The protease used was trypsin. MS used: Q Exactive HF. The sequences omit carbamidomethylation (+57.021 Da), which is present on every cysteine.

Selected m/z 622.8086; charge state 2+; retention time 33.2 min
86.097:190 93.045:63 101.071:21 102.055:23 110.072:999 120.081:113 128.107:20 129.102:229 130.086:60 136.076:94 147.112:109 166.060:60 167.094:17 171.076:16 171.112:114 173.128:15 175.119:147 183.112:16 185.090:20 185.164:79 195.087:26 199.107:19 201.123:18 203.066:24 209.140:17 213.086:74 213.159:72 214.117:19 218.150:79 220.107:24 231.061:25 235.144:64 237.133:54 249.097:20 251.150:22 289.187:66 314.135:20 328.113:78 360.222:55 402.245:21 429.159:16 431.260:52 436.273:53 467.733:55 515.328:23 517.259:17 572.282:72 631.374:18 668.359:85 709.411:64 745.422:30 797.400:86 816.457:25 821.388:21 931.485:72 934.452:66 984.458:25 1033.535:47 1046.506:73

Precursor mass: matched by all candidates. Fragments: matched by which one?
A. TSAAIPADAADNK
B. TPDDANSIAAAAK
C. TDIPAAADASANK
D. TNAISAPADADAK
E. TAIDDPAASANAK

Selected: B, TPDDANSIAAAAK.

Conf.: 99%
Peak annotations: 86.097 [Imm-L/I] | 129.102 [y1-H2O] | 130.086 [y1-NH3] | 147.112 [y1] | 171.112 [a2] | 199.107 [b2] | 201.123 [y2-NH3] | 214.117 [AAA internal] | 218.150 [y2] | 289.187 [y3] | 314.135 [b3] | 328.113 [PDD internal] | 360.222 [y4] | 429.159 [b4] | 431.260 [y5] | 572.282 [y12^2+] | 631.374 [y7] | 745.422 [y8] | 816.457 [y9] | 931.485 [y10] | 1046.506 [y11]